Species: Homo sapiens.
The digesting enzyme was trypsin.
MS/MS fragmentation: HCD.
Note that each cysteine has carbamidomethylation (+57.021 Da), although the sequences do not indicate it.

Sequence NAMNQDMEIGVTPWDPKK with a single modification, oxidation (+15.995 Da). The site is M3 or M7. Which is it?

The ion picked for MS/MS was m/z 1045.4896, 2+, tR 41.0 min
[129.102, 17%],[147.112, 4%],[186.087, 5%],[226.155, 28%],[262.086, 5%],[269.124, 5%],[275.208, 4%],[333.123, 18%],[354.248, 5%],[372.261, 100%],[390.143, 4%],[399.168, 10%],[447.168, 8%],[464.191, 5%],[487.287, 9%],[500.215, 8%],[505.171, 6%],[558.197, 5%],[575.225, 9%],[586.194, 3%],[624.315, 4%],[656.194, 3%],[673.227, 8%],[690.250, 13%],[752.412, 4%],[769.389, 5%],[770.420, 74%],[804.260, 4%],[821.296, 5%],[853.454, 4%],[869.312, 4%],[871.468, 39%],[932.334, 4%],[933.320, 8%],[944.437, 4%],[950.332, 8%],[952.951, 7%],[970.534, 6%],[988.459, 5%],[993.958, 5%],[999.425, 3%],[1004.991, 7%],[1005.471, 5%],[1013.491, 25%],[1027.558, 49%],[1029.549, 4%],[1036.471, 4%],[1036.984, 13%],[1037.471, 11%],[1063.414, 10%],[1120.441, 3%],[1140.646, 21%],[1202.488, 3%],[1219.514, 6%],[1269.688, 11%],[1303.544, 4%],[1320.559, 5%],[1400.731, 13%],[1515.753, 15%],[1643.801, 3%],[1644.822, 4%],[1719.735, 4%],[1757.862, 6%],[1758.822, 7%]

M3, not M7, is consistent with b3 at 333.123, b6 at 690.250 and y13 at 1515.753. The peptide is NAM(+15.99)NQDMEIGVTPWDPKK; the site is M3.

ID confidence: 99%
Explained peaks: 129.102 y1-H2O, 147.112 y1, 186.087 b2, 226.155 int(PK), 262.086 int(M(+15.99)N), 269.124 b3-CH4SO, 275.208 y2, 333.123 b3, 354.248 y3-H2O, 372.261 y3, 390.143 int(M(+15.99)NQ), 399.168 int(PWD), 447.168 b4, 487.287 y4, 500.215 int(TPWD), 505.171 int(M(+15.99)NQD), 558.197 b5-NH3, 575.225 b5, 624.315 int(PWDPK), 673.227 b6-NH3, 690.250 b6, 752.412 y6-H2O, 770.420 y6, 804.260 b7-NH3, 821.296 b7, 853.454 y7-H2O, 871.468 y7, 932.334 b8-H2O, 933.320 b8-NH3, 944.437 y16-NH3 2+, 950.332 b8, 952.951 y16 2+, 970.534 y8, 988.459 y17 2+, 999.425 b9-CH4SO, 1013.491 precursor-CH4SO 2+, 1027.558 y9, 1036.471 precursor-H2O 2+, 1036.984 precursor-NH3 2+, 1063.414 b9, 1120.441 b10, 1140.646 y10, 1202.488 b11-NH3, 1219.514 b11, 1269.688 y11, 1303.544 b12-NH3, 1320.559 b12, 1400.731 y12, 1515.753 y13, 1643.801 y14, 1757.862 y15